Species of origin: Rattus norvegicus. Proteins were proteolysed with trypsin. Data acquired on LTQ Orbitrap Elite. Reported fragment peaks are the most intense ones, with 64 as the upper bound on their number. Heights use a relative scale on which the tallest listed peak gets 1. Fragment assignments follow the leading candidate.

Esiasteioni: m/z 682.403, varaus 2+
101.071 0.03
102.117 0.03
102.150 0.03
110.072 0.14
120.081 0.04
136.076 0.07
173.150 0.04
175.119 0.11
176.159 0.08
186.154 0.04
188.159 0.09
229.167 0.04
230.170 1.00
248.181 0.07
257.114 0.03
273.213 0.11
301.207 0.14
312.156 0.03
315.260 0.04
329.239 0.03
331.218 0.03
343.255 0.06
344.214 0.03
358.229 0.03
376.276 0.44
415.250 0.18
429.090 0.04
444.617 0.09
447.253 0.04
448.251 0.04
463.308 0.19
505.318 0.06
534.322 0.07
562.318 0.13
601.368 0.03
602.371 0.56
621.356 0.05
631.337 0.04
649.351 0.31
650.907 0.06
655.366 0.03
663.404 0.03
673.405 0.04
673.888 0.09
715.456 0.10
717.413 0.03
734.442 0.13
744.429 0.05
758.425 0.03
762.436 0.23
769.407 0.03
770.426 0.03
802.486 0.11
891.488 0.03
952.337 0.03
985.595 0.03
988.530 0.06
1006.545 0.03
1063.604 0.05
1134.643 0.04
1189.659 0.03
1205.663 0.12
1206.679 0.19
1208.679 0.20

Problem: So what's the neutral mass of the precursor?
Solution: Computed: 1362.791 Da. Method: (m/z − 1.00728) × 2.

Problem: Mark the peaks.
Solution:
| m/z | ion |
|---|---|
| 376.276 | y1 +K(+229.16) |
| 505.318 | y2 +E |
| 602.371 | y3 +P |
| 715.456 | y4 +L |
| 358.229 | y4^2+ |
| 802.486 | y5 +S |
| 1063.604 | y7 +NF |
| 301.207 | b1 +(+229.16)-A |
| 415.250 | b2 +N |
| 562.318 | b3 +F |
| 649.351 | b4 +S |
| 762.436 | b5 +L |
| 988.530 | b7 +PE |
| 631.337 | b4-18 |
| 744.429 | b5-18 |
| 273.213 | a1 |
| 534.322 | a3 |
| 621.356 | a4 |
| 734.442 | a5 |
| 673.888 | precursor-17^2+ |
| 120.081 | imm(F) |
| 230.170 | intact tag |

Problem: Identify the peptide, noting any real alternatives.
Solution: (+229.16)-ANFSLPEK(+229.16) - 99%

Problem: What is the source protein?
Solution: Heterogeneous nuclear ribonucleoprotein U-like protein 2 (Hnrnpul2, A6HZV0), residues 605 to 612.

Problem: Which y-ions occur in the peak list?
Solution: y1, y2, y3, y4, y5 and y7.

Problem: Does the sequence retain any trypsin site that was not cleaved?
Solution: The peptide contains none.